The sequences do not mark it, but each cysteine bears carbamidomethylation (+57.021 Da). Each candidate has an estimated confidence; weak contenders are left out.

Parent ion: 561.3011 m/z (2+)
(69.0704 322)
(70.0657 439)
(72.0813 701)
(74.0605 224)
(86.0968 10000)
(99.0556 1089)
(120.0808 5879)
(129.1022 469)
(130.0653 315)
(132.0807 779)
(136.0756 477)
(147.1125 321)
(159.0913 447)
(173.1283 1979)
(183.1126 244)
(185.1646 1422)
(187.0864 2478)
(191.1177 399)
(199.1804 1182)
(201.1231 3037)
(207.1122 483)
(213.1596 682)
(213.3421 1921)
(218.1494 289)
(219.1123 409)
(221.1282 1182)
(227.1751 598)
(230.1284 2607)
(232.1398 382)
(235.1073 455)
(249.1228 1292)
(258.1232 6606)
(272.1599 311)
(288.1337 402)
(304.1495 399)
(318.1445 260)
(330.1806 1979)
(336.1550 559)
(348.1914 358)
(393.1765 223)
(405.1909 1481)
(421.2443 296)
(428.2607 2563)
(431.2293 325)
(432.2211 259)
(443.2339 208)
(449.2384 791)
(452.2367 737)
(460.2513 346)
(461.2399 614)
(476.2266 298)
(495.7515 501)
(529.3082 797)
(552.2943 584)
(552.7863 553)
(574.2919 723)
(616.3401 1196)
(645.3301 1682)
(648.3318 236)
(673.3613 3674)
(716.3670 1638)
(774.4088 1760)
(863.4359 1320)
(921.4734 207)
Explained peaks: immonium P = 70.0657, immonium V = 72.0813, immonium T = 74.0605, immonium L/I = 86.0968, immonium F = 120.0808, a2 = 173.1283, b2-H2O = 183.1126, b2 = 201.1231, internal-SF-CO = 207.1122, internal-FT-CO = 221.1282, y2 = 232.1398, internal-SF = 235.1073, internal-FT = 249.1228, internal-SFT-H2O = 318.1445, b3-H2O = 330.1806, internal-SFT = 336.1550, b3 = 348.1914, internal-SFTG = 393.1765, a4 = 421.2443, y4 = 428.2607, b4-H2O = 431.2293, b4 = 449.2384, y9-H2O^2 = 452.2367, y9^2 = 461.2399, y10-H2O^2 = 495.7515, y5 = 529.3082, precursor-H2O^2 = 552.2943, precursor-NH3^2 = 552.7863, y6 = 616.3401, y7 = 673.3613, y8 = 774.4088, y9 = 921.4734
ID: ISFTGSTPVGR
Certainty: 99%
Modifications: none | Formula: C49H80N14O16 | Precursor error: -0.0 ppm | Matched intensity: 58% | Bond coverage: 7 of 10 | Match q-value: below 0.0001 | Protein: Succinate-semialdehyde dehydrogenase (CNAG_04467, J9VRT3) | Location: 244-254 | Residues the ladder does not order: I1-S2, P8-V9, G10-R11

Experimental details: Derived from Cryptococcus neoformans VNI. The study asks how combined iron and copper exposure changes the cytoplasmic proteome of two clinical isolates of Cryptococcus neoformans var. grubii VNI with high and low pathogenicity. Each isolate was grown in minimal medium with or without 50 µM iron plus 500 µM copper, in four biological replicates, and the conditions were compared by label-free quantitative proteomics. Sample conditions: strain: clinical isolate 2807 (VNI); material: cytoplasmic protein extract of yeast cells; medium: minimal medium. The proteins had been digested by trypsin. The mass spectrometer used for acquisition was Q Exactive HF.